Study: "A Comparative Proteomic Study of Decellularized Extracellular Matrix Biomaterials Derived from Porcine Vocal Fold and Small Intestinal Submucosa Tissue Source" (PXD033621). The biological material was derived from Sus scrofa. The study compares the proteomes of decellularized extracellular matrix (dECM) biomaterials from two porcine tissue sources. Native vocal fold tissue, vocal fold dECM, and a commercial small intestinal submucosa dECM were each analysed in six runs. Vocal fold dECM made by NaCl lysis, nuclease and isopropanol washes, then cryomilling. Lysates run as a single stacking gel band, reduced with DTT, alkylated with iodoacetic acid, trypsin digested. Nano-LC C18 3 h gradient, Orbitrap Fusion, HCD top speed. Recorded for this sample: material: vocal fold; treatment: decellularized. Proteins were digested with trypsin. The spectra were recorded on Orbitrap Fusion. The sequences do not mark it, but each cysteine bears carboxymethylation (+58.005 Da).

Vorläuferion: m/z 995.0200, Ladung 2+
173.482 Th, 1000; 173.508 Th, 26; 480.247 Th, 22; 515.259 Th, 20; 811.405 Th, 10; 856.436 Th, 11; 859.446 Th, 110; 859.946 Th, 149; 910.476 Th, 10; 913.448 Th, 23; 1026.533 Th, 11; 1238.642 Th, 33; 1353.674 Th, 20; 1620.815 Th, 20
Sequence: VATPPAVDPTEFFVLTER
Confidence: 60%
Alternative assignments: none in contention
Observed mass: 1988.025 Da
Fragment matches:
- y15²⁺ 13C, 859.946
- y15²⁺, 859.446
- y10, 1238.642
- y14, 1620.815
- y11, 1353.674